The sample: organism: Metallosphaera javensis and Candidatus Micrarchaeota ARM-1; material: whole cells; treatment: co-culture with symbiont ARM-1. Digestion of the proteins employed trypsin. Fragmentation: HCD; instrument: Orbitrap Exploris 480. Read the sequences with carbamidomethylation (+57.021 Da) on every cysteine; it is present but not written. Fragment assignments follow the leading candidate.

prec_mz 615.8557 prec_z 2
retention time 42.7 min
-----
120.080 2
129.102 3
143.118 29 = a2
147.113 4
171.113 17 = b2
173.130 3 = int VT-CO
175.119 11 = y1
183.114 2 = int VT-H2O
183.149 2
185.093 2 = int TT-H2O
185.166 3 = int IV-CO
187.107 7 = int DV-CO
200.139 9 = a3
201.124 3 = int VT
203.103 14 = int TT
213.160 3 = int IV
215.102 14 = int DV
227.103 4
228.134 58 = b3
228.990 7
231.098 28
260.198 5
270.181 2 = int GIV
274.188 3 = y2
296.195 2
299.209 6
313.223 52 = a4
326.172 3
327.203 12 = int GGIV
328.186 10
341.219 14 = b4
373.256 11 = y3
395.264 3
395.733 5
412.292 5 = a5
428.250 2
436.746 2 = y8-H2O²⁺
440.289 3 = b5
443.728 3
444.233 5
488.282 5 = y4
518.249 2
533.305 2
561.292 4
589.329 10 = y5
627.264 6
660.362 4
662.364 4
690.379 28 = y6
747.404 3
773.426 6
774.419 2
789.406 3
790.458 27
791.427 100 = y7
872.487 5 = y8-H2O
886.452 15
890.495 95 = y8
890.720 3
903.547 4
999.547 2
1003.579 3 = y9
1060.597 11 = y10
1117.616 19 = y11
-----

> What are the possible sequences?
LGGIVTTTDVVR
Confidence: 99%
Other possibilities: n/a

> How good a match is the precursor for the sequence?
The m/z should be 615.8563 in theory, so the error is -0.9 ppm.

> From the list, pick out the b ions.
b2, b3, b4 and b5.